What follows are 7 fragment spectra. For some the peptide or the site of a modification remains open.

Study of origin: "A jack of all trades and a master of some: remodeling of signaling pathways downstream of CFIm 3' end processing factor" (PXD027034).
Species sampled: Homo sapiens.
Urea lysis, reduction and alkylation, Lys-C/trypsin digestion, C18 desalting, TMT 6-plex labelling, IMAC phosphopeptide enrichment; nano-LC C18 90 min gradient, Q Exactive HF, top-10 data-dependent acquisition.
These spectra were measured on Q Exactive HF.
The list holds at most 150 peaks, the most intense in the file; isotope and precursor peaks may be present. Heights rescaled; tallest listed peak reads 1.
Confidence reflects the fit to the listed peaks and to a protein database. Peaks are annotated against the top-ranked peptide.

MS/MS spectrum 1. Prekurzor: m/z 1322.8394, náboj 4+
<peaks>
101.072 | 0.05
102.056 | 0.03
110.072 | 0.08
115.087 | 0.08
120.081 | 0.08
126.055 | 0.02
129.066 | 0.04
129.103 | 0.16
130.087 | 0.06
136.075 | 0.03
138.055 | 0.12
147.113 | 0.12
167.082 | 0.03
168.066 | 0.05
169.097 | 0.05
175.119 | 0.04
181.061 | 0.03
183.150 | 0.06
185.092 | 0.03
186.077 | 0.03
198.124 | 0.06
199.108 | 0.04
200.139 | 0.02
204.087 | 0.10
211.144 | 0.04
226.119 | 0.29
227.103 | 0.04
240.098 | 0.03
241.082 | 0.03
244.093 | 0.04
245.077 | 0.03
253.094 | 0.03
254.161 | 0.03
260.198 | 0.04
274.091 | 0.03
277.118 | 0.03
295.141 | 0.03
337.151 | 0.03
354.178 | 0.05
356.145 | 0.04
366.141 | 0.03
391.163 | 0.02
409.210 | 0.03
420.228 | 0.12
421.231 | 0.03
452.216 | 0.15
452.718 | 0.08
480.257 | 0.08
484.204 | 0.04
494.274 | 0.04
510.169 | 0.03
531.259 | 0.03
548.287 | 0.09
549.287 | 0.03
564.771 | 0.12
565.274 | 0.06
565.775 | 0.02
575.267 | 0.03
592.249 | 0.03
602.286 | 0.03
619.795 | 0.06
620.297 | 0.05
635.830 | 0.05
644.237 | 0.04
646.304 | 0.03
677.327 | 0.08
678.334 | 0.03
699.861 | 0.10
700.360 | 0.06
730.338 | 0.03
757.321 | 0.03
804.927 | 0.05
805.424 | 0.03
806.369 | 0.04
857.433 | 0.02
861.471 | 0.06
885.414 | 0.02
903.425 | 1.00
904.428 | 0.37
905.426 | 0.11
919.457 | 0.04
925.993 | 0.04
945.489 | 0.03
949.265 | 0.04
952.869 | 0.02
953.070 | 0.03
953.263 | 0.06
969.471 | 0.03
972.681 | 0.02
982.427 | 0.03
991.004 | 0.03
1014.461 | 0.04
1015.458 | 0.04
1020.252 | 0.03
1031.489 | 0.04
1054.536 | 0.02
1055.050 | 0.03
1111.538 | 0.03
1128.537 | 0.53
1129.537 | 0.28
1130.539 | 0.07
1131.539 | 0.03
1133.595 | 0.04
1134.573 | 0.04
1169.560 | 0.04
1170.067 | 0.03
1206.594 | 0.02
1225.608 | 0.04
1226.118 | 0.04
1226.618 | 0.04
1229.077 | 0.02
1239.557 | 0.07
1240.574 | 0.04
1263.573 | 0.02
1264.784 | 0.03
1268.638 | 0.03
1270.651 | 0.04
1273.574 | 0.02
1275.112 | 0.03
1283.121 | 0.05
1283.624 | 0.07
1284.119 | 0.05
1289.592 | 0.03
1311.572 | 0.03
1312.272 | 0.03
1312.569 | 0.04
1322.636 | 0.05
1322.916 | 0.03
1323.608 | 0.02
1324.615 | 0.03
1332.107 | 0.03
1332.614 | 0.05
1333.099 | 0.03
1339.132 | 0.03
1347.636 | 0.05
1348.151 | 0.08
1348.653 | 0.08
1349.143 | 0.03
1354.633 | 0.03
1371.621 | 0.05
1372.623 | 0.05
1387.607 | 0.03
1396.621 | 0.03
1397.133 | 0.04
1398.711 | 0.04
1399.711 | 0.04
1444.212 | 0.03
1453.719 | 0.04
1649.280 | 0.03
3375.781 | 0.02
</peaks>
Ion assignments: none made
Potential peptides: none found

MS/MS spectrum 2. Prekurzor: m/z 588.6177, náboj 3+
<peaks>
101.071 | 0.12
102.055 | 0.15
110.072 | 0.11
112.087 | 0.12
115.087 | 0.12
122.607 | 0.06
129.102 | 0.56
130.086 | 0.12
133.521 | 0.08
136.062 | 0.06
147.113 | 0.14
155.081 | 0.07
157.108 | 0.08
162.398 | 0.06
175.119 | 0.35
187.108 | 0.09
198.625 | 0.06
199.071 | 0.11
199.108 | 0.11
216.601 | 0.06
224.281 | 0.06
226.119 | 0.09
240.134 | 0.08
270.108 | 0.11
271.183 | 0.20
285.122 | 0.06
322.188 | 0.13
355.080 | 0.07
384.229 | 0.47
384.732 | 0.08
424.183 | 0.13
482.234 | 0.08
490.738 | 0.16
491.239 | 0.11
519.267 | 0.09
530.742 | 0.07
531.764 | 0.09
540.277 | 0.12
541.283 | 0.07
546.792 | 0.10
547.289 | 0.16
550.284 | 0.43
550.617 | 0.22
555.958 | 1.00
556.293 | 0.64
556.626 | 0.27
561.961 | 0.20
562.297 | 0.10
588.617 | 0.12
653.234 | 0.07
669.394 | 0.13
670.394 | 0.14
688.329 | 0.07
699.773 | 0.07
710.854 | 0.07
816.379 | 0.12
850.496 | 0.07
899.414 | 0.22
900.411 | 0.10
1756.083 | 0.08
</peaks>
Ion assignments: none made
Potential peptides: not identified

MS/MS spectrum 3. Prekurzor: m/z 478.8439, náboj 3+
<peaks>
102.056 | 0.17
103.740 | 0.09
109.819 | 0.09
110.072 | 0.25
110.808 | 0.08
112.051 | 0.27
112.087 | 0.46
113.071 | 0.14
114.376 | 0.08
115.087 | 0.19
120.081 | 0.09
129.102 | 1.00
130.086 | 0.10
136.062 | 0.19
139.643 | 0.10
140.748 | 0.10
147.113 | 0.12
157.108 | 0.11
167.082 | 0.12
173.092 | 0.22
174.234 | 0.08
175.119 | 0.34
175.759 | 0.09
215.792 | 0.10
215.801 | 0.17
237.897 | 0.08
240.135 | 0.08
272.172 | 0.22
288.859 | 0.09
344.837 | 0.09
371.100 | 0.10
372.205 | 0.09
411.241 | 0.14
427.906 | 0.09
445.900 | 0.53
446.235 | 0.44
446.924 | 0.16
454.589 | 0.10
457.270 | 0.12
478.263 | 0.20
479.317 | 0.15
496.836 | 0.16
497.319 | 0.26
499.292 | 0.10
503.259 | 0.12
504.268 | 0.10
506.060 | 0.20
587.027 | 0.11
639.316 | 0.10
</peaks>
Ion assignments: none made
Potential peptides: no peptide assigned

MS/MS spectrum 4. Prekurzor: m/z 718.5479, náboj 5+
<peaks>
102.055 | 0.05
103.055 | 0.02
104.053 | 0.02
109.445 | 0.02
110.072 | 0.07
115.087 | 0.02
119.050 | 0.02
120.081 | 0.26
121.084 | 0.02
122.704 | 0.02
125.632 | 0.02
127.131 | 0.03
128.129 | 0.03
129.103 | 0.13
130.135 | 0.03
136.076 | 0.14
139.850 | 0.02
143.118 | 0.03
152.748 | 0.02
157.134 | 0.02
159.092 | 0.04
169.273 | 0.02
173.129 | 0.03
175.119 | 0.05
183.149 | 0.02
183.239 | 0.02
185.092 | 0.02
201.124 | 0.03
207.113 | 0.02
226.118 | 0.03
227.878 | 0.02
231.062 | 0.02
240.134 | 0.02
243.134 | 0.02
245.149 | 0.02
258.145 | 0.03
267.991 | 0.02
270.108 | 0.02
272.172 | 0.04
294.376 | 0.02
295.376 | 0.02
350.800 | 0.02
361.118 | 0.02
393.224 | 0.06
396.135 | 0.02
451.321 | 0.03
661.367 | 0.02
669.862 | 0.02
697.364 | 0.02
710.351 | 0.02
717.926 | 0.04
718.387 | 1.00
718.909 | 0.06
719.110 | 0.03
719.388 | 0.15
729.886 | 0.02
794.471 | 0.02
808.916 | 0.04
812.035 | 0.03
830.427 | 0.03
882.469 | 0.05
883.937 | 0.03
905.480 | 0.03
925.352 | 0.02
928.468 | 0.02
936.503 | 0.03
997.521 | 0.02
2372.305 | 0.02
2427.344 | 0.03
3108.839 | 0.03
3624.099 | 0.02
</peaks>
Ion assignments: none made
Potential peptides: no reliable match

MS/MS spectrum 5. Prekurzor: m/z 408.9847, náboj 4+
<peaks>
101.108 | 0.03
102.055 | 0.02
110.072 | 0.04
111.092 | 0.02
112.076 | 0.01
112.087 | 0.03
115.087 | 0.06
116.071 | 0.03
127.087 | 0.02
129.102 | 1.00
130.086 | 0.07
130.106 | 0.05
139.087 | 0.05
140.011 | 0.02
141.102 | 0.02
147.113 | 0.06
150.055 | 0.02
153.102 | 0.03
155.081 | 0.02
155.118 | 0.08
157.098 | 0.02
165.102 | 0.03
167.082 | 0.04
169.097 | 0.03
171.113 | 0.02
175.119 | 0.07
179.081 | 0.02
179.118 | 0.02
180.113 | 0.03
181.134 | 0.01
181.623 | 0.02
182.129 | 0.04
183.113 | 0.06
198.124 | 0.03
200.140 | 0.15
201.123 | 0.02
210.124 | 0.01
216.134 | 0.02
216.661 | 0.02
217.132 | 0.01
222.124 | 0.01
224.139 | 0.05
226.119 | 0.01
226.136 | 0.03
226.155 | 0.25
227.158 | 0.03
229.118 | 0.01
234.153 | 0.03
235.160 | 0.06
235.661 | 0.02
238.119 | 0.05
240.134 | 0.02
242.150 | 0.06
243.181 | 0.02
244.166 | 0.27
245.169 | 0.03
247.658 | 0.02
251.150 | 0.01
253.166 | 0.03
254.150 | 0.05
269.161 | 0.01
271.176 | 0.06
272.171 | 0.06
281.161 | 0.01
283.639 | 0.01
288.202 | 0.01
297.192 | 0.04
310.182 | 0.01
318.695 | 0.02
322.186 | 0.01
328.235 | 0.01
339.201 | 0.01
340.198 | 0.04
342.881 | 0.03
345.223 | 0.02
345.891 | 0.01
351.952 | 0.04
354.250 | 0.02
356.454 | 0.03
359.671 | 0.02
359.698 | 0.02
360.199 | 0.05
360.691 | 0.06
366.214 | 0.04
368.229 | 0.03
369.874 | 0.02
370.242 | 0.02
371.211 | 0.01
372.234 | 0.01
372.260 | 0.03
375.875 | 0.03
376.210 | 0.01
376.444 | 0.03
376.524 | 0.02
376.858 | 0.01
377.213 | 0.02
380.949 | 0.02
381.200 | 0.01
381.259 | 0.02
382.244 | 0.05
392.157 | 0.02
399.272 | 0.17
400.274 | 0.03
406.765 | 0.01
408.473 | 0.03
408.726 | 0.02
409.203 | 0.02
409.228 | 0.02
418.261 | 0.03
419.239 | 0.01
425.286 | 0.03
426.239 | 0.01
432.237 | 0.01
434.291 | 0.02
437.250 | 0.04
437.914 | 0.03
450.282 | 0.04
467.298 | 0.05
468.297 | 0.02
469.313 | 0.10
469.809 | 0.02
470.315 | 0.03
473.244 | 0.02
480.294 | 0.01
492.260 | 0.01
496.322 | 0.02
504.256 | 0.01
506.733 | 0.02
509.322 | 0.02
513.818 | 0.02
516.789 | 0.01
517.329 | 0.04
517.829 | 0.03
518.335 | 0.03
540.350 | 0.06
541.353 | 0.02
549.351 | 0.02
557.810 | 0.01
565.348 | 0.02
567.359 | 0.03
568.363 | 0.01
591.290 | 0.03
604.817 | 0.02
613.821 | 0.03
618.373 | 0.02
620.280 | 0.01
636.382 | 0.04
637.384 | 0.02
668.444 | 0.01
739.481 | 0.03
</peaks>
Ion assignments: none made
Potential peptides: none found

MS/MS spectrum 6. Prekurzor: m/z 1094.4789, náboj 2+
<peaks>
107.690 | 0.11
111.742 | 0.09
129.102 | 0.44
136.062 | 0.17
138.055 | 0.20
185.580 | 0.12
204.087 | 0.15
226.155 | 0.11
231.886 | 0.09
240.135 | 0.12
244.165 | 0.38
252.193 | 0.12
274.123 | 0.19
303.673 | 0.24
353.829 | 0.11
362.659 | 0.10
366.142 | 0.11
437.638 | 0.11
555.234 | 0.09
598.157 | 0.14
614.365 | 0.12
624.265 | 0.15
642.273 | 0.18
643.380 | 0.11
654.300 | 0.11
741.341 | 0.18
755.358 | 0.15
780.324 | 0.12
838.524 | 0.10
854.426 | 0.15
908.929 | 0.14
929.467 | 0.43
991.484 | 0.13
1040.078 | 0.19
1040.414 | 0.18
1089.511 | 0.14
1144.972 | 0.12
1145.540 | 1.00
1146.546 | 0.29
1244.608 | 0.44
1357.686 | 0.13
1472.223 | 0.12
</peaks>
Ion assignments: none made
Potential peptides: no confident match

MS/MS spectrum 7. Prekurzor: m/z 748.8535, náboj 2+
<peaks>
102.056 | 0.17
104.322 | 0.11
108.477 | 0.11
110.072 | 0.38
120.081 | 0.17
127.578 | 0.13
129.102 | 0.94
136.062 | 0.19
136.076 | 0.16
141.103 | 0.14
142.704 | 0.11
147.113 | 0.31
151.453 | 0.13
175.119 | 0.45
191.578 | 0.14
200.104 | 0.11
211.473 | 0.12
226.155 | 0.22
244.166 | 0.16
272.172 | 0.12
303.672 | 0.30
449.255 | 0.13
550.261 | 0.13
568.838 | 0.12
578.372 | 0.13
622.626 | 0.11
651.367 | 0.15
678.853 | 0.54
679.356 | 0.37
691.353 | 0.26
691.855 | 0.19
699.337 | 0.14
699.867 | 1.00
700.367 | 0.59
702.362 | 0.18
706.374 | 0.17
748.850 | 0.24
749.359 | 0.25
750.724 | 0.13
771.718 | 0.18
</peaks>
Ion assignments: none made
Potential peptides: no reliable match